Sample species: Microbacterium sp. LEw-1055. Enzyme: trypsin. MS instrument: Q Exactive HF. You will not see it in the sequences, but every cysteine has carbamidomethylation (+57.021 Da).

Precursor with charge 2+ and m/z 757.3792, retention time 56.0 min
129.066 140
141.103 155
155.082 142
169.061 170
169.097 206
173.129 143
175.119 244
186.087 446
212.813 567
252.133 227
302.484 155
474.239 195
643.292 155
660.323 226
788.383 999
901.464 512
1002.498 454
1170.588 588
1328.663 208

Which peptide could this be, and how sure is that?
GQTGPATLGAWNANR 0.99

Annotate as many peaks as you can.
* 129.066 = internal GA
* 141.103 = internal PA-CO
* 155.082 = internal GP
* 169.061 = b2-NH3
* 169.097 = internal PA
* 175.119 = y1
* 186.087 = b2
* 474.239 = y4
* 643.292 = y5-NH3
* 660.323 = y5
* 788.383 = y7
* 901.464 = y8
* 1002.498 = y9
* 1170.588 = y11
* 1328.663 = y13

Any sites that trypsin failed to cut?
No.

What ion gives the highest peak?
What appears at m/z 788.383 is y7, namely the last 7 residues (GAWNANR), charge 1+.

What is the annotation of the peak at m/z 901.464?
The peak at m/z 901.464 comes from y8, that is, the last 8 residues (LGAWNANR), charge 1+.